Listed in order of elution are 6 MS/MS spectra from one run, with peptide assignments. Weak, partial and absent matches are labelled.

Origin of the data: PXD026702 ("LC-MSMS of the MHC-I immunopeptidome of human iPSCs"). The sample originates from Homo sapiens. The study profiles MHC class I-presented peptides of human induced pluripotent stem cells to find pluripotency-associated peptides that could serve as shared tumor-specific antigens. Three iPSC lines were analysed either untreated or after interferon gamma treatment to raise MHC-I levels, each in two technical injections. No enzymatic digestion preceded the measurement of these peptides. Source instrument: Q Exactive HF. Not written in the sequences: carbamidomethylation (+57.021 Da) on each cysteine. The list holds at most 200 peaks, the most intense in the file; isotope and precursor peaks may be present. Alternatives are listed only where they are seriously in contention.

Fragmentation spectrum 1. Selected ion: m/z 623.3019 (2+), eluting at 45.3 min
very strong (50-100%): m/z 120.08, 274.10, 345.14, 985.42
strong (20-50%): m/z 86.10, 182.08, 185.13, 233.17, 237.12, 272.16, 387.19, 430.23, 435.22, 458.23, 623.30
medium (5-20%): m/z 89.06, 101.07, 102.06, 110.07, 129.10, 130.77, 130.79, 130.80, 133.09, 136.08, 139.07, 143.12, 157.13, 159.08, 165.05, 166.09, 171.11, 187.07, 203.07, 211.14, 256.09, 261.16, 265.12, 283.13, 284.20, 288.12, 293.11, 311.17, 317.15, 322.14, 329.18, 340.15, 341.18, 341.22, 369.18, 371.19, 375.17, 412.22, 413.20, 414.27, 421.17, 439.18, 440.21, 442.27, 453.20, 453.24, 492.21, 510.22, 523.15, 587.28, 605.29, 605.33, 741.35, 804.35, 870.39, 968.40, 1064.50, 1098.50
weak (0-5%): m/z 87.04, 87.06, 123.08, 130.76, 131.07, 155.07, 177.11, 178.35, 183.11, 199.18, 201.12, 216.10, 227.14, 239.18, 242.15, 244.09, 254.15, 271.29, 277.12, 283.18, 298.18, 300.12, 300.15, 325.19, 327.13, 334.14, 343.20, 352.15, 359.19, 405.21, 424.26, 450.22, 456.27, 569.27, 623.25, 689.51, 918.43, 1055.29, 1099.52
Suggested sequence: unassigned
Measured neutral mass: 1244.589 Da

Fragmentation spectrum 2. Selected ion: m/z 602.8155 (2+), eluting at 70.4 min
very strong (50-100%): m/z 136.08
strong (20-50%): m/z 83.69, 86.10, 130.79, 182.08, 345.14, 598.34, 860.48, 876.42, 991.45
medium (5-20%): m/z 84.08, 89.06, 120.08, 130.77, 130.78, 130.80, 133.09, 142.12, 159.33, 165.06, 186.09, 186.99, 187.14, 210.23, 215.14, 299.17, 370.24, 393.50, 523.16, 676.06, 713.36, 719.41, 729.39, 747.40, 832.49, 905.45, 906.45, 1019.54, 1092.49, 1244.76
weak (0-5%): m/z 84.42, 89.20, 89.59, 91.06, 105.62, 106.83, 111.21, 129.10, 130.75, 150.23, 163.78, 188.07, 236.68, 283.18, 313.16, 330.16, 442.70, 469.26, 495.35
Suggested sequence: KQIFETIYY
ID confidence: fair
Measured neutral mass: 1203.616 Da
Interpreted peaks: imm(K-NH3) 84.08 | imm(L/I) 86.10 | imm(F) 120.08 | imm(Y) 136.08 | y1 182.08 | y2 345.14 | b3 370.24 | a6 719.41 | b6-H2O 729.39 | b6 747.40 | a7 832.49 | b7 860.48

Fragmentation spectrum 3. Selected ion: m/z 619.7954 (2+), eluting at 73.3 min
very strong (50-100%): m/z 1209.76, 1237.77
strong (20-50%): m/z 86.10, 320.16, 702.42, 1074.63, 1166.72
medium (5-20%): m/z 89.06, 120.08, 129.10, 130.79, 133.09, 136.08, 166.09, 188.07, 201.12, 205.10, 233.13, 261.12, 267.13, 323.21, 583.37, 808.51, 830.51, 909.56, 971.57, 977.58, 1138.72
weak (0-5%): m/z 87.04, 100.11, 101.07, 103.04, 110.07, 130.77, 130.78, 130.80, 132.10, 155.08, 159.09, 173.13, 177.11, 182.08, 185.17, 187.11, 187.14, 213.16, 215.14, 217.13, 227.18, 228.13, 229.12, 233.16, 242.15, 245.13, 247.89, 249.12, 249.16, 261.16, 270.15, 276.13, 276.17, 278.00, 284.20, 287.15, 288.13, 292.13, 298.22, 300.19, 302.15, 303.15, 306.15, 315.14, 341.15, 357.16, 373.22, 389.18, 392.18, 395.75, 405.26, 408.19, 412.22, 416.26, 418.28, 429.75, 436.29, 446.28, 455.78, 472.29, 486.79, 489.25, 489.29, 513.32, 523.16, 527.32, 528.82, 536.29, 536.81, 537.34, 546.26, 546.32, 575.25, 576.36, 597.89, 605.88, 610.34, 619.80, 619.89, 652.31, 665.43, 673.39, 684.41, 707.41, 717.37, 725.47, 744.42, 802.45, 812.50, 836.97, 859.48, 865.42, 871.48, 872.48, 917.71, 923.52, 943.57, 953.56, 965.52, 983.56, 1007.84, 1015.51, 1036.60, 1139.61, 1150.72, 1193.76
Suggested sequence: FPENVYSVHF
ID confidence: fair
Measured neutral mass: 1237.576 Da
Interpreted peaks: imm(H) 110.07 | imm(F) 120.08 | imm(Y) 136.08 | y1 166.09 | a2 217.13 | b2 245.13 | y2 303.15 | y4 489.25 | y9++ 546.26 | p++ 619.80 | y5 652.31 | y7 865.42
Likely also present: YPFKPPKITF (2+, m/z 619.35): b2 261.12 | y2 267.13 | b3 408.19 | b4 536.29 | y6 702.42 | y7 830.51 | b8 971.57 | y8 977.58 | y9 1074.63

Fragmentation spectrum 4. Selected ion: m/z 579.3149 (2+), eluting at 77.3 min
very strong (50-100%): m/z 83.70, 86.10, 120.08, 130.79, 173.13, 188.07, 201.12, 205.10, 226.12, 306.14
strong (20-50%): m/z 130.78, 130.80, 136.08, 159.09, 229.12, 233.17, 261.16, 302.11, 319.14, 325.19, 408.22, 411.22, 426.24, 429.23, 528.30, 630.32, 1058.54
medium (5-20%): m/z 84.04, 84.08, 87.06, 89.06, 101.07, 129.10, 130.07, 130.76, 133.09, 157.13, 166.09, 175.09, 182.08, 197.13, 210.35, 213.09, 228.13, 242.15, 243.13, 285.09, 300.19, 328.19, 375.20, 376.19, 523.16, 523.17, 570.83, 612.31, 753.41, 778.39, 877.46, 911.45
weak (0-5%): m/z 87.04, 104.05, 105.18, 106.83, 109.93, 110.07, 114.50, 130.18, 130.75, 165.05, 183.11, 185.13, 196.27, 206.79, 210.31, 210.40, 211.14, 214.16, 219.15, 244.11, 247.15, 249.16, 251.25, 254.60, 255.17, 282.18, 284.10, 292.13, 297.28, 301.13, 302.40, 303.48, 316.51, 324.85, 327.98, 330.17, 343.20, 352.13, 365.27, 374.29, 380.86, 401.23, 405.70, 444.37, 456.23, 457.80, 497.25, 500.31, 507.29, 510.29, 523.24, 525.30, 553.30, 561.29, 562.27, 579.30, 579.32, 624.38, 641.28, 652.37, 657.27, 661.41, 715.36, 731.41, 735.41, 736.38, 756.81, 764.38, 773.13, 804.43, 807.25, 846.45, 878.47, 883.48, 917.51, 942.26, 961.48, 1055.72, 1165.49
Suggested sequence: TVVEVPQVTW
ID confidence: firm
PTMs: none
Chemical formula: C54H84N12O16
Backbone bonds with an ion: 7 of 9
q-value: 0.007
From protein: Transitional endoplasmic reticulum ATPase (VCP, P55072)
Protein's organism: Homo sapiens
Measured neutral mass: 1156.615 Da
Interpreted peaks: imm(E-H2O) 84.04 | imm(Q) 101.07 | imm(W) 159.09 | a2 173.13 | b2-H2O 183.11 | b2 201.12 | y1 205.10 | b3-H2O 282.18 | b3 300.19 | y2 306.14 | internal-VPQ 325.19 | internal-VVE 328.19 | b4-H2O 411.22 | internal-PQVT 426.24 | b4 429.23 | a5 500.31 | b5-H2O 510.29 | b5 528.30 | y5-H2O 612.31 | y5 630.32 | b7-H2O 735.41 | b7 753.41

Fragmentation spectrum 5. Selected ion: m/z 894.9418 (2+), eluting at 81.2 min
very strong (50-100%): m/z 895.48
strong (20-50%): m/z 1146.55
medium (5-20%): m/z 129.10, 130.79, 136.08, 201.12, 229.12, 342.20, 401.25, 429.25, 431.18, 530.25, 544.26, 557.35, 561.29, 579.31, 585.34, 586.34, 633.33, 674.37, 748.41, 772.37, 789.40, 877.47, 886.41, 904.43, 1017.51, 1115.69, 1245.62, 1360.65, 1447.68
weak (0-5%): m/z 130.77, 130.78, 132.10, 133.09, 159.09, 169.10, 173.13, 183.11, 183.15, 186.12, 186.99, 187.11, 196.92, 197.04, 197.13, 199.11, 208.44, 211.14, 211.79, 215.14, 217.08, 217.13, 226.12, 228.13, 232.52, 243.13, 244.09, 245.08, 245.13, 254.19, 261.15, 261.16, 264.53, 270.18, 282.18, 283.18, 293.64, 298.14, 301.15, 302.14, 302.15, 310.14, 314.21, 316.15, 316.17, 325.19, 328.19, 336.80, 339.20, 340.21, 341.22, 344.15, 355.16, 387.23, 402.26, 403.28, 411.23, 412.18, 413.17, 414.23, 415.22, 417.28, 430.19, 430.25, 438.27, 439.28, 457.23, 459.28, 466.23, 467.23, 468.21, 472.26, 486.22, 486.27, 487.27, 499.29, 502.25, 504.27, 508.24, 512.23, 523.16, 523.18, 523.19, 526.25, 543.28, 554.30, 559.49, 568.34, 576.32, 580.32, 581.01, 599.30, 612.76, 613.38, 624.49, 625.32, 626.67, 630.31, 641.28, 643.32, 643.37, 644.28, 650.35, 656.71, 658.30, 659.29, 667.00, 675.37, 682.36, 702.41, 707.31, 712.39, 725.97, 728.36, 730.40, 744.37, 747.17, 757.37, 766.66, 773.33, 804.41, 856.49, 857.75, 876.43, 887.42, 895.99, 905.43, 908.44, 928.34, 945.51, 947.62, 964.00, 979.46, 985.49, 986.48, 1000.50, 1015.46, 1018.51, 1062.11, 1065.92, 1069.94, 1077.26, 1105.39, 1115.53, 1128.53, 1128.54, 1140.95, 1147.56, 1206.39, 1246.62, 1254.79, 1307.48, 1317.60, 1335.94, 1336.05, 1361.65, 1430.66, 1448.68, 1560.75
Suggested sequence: none found
Measured neutral mass: 1787.869 Da

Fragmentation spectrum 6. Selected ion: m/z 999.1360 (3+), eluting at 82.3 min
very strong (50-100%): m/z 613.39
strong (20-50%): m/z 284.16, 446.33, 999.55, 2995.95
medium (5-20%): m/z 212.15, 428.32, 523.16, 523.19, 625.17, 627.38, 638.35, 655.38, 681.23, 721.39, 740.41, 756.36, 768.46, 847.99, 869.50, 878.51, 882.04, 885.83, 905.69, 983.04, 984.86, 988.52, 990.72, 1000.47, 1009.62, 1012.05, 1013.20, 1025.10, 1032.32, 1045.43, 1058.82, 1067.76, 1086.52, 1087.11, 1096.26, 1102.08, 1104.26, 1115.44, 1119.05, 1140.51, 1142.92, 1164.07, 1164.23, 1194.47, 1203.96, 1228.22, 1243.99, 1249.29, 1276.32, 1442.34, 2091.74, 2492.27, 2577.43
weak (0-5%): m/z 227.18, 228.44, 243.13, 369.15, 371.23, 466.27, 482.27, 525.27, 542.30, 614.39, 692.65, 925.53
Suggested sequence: no confident match
Measured neutral mass: 2994.386 Da